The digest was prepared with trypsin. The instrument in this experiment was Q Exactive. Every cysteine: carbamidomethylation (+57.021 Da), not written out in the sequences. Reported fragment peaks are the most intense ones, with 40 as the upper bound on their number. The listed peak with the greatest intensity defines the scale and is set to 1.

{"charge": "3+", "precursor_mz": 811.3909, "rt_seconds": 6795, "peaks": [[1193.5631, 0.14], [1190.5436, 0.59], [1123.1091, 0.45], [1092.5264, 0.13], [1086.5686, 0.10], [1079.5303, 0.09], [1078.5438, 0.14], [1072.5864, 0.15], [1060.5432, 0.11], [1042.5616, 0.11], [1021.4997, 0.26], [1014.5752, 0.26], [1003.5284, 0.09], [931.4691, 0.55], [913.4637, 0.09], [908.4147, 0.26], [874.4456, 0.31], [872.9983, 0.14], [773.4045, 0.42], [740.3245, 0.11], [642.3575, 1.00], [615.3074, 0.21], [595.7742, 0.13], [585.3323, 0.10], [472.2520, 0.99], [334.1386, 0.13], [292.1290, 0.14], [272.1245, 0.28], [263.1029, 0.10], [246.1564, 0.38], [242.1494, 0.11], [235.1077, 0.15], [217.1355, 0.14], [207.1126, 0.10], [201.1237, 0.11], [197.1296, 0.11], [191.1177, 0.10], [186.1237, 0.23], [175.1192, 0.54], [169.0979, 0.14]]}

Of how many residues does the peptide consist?
Residue count: 23.

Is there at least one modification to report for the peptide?
No, nothing to report.

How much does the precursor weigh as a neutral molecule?
Applying (m/z − 1.00728) × 3 yields 2431.151 Da.

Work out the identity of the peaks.
175.12 y1 +R, 246.16 y2 +A, 472.25 y4 +PE, 585.33 y5 +L, 642.36 y6 +G, 773.40 y7 +M, 874.45 y8 +T, 931.47 y9 +G, 1078.54 y10 +F, 1193.56 y11 +D, 235.11 b2 +YA, 292.13 b3 +G, 740.32 b7, 908.41 b9 +PA, 1021.50 b10 +I, 913.46 y9-H2O, 207.11 a2, 169.10 internal-PA, 263.10 internal-FD, 334.14 internal-AFD

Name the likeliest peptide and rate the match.
YAGYGLDPAIAFDFGTMGLPEAR, almost certain, 99%

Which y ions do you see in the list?
y1, y2, y4, y5, y6, y7, y8, y9, y10 and y11.

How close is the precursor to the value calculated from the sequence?
Computed m/z 811.3912, giving -0.4 ppm error.

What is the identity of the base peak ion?
m/z 642.3575 is labelled y6, which refers to the last 6 residues (GLPEAR), charge 1+.